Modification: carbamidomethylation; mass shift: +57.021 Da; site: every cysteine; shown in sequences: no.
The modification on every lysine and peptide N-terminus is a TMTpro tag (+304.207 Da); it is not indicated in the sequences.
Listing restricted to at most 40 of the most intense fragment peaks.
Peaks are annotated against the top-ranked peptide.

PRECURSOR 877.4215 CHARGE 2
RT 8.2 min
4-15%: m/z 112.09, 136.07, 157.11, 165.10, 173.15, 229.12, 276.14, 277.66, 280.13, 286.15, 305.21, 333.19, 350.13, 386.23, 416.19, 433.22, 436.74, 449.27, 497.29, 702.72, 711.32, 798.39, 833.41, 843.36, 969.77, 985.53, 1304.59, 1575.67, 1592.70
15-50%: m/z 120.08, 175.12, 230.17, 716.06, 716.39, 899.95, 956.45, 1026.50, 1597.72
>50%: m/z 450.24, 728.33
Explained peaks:
y(3)+ 450.24
y(5)+ 728.33
y(1)+ 175.12
y(7)+ 956.45
F immonium 120.08
b(7)+ 1026.50
y(6)+ 843.36
b(5)+ 798.39
y(2)-NH3+ 286.15
R-NH3 immonium 112.09
whole tag 305.21
b(9)+ 1304.59
internal DL 229.12
y(1)-H2O+ 157.11
Y immonium 136.07
y(3)-NH3+ 433.22
internal SFD 350.13
b(2)+ 449.27
Sequence: GSSFDLDYDFQR
Confidence in the match: 99%
Modifications: only the fixed ones | Chemical formula: C72[13C]7H113N17[15N]2O26 | Intensity explained: 63% | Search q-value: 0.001 | From protein: Isoform C1 of Heterogeneous nuclear ribonucleoproteins C1/C2 (HNRNPC, P07910-2) | Peptide ends: one end was not made by the enzyme | Order taken from the database: G1-S2, S3-D5, Y8-D9, F10-Q11

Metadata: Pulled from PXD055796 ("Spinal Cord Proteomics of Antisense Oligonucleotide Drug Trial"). Species sampled: Homo sapiens. Conditions of this sample: run type: fraction series; material: spinal cord tissue; extract: high-pH reversed-phase peptide fraction; fraction: 57. The proteins were cleaved with trypsin. The spectra come from Orbitrap Astral, and fragmentation was by HCD.